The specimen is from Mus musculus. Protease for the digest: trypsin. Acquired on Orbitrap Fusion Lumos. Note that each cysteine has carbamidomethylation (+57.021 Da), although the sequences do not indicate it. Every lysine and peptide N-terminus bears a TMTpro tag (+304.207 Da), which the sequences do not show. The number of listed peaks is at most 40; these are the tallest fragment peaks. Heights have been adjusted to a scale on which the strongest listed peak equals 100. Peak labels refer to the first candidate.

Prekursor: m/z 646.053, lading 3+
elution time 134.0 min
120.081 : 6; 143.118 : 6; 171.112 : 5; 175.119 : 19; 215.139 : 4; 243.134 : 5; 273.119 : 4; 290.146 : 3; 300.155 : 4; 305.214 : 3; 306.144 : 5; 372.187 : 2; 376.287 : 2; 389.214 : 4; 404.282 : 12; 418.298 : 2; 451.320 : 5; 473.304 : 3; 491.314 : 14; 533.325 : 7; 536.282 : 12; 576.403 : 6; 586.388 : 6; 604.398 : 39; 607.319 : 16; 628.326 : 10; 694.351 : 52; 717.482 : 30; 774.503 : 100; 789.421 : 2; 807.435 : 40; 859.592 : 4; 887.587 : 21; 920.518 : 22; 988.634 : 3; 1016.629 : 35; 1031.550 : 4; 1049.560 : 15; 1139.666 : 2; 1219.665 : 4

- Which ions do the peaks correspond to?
  y1 +R (175.119), y2 +D (290.146), y3 +V (389.214), y4 +F (536.282), y5 +A (607.319), y6 +S (694.351), y7 +L (807.435), y8 +I (920.518), y9 +E (1049.560), y11 +GL (1219.665), b1 +V (404.282), b2 +S (491.314), b3 +L (604.398), b4 +L (717.482), b5 +G (774.503), b6 +L (887.587), b7 +E (1016.629), y2-NH3 (273.119), y3-NH3 (372.187), y7-H2O (789.421), y9-H2O (1031.550), b2-H2O (473.304), b3-H2O (586.388), a1 (376.287), a3 (576.403), a6 (859.592), a7 (988.634), internal LG-CO (143.118), internal LG (171.112), internal LE-CO (215.139), internal LE (243.134), internal GLE (300.155), internal SAF (306.144), Imm-F (120.081), tag ion (305.214)

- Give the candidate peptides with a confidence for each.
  {"VSLLGLEILSAFVDR": "high"}

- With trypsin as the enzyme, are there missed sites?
  No site was missed.

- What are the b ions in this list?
  b1, b2, b3, b4, b5, b6 and b7.

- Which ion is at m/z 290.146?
  Peak at m/z 290.146, assigned y2: the last 2 residues (DR), charge 1+.